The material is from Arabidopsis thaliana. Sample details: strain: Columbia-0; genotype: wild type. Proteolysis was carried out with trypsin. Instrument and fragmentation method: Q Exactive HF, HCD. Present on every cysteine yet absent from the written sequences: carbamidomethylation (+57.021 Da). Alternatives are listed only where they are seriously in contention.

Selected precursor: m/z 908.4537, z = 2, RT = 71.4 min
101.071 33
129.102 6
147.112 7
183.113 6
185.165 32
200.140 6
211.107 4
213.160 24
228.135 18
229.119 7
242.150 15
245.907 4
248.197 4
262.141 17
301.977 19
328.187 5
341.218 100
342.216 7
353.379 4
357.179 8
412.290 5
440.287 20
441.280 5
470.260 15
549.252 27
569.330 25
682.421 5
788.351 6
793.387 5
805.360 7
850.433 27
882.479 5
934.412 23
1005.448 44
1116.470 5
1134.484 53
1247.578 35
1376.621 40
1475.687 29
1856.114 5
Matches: {"VLQVEIEAEQQGTEDK": "very strong, 99%"}
Modifications: none | Chemical formula: C76H126N20O31 | Calculated mass: 1814.8898 Da | Error: +1.7 ppm | Explained intensity: 87% | Protein: Probable inorganic phosphate transporter 1-7 (PHT1-7, Q494P0) | Residues: 260-275
Marked peaks:
101.071 33 imm Q
129.102 6 y1-H2O
147.112 7 y1
183.113 6 ?
185.165 32 a2
200.140 6 int(QV-CO)
211.107 4 int(VE-H2O)
213.160 24 b2
228.135 18 int(QV)
229.119 7 int(VE)
242.150 15 int(LQ)
245.907 4 ?
248.197 4 ?
262.141 17 y2
301.977 19 ?
328.187 5 ?
341.218 100 b3
342.216 7 ?
353.379 4 ?
357.179 8 int(QVE)
412.290 5 a4
440.287 20 b4
441.280 5 ?
470.260 15 int(LQVE)
549.252 27 y5
569.330 25 b5
682.421 5 b6
788.351 6 y7-NH3
793.387 5 ?
805.360 7 y7
850.433 27 ?
882.479 5 ?
934.412 23 y8
1005.448 44 y9
1116.470 5 y10-H2O
1134.484 53 y10
1247.578 35 y11
1376.621 40 y12
1475.687 29 y13
1856.114 5 ?